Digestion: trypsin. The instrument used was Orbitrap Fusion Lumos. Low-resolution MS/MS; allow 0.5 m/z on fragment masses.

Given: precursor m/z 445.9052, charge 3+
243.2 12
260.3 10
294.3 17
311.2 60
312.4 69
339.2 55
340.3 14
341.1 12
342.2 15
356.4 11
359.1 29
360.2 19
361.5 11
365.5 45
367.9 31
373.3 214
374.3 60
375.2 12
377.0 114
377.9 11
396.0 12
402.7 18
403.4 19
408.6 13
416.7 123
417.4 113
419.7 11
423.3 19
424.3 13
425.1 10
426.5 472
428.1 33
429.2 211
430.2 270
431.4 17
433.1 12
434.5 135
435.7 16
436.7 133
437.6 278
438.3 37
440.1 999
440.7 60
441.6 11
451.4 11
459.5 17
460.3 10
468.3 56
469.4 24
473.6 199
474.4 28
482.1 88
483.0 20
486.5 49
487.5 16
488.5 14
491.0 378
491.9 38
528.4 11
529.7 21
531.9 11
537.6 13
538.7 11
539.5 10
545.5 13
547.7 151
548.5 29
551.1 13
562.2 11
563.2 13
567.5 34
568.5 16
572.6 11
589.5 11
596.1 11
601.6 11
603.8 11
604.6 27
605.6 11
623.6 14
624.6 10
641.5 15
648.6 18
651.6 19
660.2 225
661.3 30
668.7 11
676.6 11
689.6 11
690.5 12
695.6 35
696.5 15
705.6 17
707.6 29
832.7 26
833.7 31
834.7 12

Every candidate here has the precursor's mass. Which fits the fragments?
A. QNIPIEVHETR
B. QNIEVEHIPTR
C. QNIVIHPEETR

B, i.e. QNIEVEHIPTR. Series b and y, matched ions: 7 for A, 12 for B and 8 for C.

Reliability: high, 99%
Labelled peaks: p-H2O^3+ at 440.1; y7^2+ at 426.5; y8^2+ at 491.0; y3 at 373.3; y9^2+ at 547.7; b7-H2O^2+ at 416.7; y6^2+ at 377.0; b8^2+ or y8-H2O^2+ at 482.1; y5^2+ at 312.4; y3 isotope at 374.3; b3-NH3 at 339.2; y10^2+ at 604.6